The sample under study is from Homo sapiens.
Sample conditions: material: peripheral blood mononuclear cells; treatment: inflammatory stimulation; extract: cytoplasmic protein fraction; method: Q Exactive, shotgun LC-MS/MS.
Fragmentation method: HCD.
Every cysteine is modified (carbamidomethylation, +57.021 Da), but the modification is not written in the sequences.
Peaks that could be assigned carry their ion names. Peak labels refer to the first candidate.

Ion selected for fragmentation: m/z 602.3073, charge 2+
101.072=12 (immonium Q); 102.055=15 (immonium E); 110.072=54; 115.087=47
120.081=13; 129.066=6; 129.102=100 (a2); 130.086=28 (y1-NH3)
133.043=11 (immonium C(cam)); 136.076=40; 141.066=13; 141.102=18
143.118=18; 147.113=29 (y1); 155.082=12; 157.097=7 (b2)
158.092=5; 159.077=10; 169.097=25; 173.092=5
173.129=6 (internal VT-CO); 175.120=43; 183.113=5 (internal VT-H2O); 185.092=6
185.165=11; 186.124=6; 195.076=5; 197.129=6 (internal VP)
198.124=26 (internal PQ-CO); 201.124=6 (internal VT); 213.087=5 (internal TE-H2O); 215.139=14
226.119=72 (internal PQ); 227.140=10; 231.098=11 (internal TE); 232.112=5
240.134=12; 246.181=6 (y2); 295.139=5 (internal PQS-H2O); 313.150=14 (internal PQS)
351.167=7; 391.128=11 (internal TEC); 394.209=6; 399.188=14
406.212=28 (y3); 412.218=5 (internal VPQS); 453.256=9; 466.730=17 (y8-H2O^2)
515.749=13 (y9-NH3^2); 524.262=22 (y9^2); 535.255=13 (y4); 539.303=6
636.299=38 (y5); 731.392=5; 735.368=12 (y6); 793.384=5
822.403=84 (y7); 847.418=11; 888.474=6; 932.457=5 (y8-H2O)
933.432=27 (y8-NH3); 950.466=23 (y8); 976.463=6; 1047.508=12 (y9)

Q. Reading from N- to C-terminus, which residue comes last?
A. Lysine (K).

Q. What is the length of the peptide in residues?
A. The peptide is 11 residues long.

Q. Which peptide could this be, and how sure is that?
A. GVPQSVTECVK (99%)